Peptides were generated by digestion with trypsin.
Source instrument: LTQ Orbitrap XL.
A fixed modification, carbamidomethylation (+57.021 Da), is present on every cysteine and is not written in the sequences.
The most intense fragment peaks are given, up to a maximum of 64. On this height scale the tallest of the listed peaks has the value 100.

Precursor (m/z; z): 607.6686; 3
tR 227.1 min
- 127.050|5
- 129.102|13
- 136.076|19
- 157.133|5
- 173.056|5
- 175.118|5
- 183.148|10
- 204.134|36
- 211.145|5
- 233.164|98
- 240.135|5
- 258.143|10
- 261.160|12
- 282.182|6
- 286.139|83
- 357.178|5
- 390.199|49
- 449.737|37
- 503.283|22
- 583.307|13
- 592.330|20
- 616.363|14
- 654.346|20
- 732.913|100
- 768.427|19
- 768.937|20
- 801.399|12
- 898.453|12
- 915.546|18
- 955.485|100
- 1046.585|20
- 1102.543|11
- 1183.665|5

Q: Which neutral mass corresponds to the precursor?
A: 1819.984 Da = 3 × (m/z − 1.00728).

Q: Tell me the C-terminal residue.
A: That is lysine (K).

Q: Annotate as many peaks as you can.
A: 204.134 y2; 390.199 y4; 503.283 y5; 616.363 y6; 915.546 y9; 1046.585 y10; 1183.665 y11; 592.330 y11 2+; 732.913 y14 2+; 768.427 y15 2+; 173.056 b2; 286.139 b3; 357.178 b4; 129.102 y1-H2O; 258.143 a3; 183.148 int(PL-CO); 211.145 int(PL); 282.182 int(LAP)

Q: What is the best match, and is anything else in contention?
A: GDLAPLAHMSLVLLGEGK
Confidence: 0.99

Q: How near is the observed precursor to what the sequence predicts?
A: Theoretical m/z 607.6695; mass error -1.4 ppm.

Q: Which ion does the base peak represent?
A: The signal at m/z 732.913 corresponds to y14 2+, namely the last 14 residues (PLAHMSLVLLGEGK), charge 2+.

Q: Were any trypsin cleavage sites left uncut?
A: There are none.